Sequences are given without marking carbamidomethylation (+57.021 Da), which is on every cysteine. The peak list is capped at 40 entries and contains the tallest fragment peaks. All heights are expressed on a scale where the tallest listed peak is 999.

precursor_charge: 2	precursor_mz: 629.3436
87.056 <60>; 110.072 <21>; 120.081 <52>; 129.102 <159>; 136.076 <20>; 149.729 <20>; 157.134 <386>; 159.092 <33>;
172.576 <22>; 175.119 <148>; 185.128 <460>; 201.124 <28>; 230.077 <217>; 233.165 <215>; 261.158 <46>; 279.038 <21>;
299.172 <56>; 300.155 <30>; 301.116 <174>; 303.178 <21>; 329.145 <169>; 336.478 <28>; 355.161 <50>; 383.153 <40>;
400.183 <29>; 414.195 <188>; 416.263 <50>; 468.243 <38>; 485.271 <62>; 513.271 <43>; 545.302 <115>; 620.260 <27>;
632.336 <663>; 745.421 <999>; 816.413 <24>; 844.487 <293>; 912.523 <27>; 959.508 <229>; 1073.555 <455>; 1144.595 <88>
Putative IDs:
1. IANDVLSELQR (confident)
Chemical formula: C53H92N16O19
Calculated monoisotopic mass: 1256.6725 Da
Mass error: +0.1 ppm
Matched intensity: 85%
Cleavages seen: 10 of 10
Protein: Uncharacterized protein (NVIE_015200, A0A060HKH1)
Location: 25-35
Precursor neutral mass: 1256.673 Da
Order not fixed by the main ion series: none
Marked peaks:
87.06 → imm(N)
157.13 → a2
175.12 → y1
185.13 → b2
201.12 → internal LS
230.08 → internal ND
299.17 → b3
301.12 → internal AND
303.18 → y2
329.15 → internal NDV
400.18 → internal ANDV
414.20 → b4
416.26 → y3
485.27 → a5
513.27 → b5
545.30 → y4
632.34 → y5
745.42 → y6
844.49 → y7
959.51 → y8
1073.56 → y9
1144.60 → y10

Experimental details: Source species: Nitrososphaera viennensis EN76. The study examines how the soil ammonia-oxidizing archaeon Nitrososphaera viennensis responds to copper limitation induced by the chelator TETA. Transcriptomics compared copper-limited and copper-replete cultures. Proteomics covered only two copper-limited cultures harvested on day 13, with no control proteomes. Experimental condition: strain: EN76; material: cells; treatment: copper limitation (TETA chelator); time: 13 days; extract: TRIzol protein extract. The sample was digested using trypsin. Mass spectrometer used: Q Exactive Plus. Processing: isotope clusters collapsed and converted to charge 1; other peaks left as measured.